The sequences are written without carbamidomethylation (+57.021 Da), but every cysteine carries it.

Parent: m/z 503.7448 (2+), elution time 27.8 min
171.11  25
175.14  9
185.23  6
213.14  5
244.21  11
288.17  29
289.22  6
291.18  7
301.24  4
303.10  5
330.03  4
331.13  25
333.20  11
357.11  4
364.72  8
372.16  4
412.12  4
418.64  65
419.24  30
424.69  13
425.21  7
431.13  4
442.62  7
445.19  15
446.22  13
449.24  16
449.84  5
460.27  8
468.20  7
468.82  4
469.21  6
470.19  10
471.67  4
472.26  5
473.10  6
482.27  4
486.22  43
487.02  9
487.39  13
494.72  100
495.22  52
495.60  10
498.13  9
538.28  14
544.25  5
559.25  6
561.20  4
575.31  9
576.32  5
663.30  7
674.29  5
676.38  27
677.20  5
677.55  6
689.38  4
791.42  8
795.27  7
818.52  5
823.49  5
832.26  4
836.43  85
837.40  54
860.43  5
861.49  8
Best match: AVCTEIGEK, 0.99
Theoretical neutral mass: 1005.4801 Da
Precursor mass error: -5.0 ppm
Backbone bonds with an ion: 7 of 8
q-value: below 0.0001
From protein: NADP-dependent oxidoreductase domain-containing protein (AB1Y20_007645, A0AB34IWQ3)
Taxon: Prymnesium parvum
Order not fixed by the main ion series: G7-E8
Fragment annotation: {"b(2)": 171.11, "y(5)^2+": 288.17, "a(3)": 303.10, "b(3)": 331.13, "y(3)": 333.20, "y(7)^2+": 418.64, "y(4)": 446.22, "y(8)^2+": 468.20, "prec-18^2+": 494.72, "b(5)": 561.20, "y(5)": 575.31, "b(6)": 674.29, "y(6)": 676.38, "y(6) iso1": 677.20, "y(7)": 836.43, "y(7) iso1": 837.40, "b(8)": 860.43}

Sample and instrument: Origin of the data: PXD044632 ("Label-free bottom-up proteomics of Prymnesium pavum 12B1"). In terms of species, the sample is from Prymnesium parvum. Experimental condition: strain: 12B1; material: lyophilized cell pellet; extract: tryptic peptides (urea/SDS lysate). Proteins were cut into peptides with trypsin. Tandem mass spectra were obtained on Orbitrap Fusion by means of CID fragmentation. Fragment masses are of low resolution, good to about 0.5 m/z.